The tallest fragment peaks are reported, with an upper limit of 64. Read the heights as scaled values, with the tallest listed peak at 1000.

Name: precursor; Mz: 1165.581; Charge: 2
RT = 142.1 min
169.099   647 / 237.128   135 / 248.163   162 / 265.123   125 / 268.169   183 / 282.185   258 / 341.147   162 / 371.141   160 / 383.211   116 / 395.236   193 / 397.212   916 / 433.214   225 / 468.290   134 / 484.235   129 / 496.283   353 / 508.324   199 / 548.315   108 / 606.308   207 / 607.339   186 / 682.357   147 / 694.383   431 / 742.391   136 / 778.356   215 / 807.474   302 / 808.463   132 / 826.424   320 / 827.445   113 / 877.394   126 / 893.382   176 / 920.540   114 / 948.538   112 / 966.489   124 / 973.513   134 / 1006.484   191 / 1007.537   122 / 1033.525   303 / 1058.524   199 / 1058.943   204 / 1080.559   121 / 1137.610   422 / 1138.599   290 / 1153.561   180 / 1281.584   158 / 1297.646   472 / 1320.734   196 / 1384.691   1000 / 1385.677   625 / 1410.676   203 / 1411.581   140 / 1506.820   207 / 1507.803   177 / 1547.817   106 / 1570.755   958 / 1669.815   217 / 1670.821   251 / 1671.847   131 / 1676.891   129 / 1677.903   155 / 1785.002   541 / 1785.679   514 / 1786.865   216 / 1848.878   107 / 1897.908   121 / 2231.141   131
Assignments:
y2	248.16
y3	395.24
y4	508.32
y6	694.38
y7	807.47
y8	920.54
y9	1080.56
y10	1137.61
y11	1297.65
y12	1384.69
y13	1570.76
y14	1669.82
y16	1897.91
y18²⁺	1033.53
b2	265.12
b4	433.21
y14-H2O²⁺	826.42
b7-H2O	742.39
a2	237.13
PAI internal	282.19
PAID internal	397.21
PAIDV internal	496.28
y14 isotope	1670.82
Best match: YTPAIDVWSC[+57.0215]GC[+57.0215]ILGELFTK
Estimated probability: 99%
Modifications: carbamidomethylation on C10 and carbamidomethylation on C12
Bond coverage: 14 of 19
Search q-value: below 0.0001

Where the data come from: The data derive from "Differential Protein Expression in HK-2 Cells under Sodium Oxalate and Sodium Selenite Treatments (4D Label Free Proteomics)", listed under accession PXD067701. This sample is of Homo sapiens origin. Conditions of this sample: strain: HK-2; material: cells. Peptides were generated by digestion with trypsin. MS2 spectra: HCD, acquired on Q Exactive.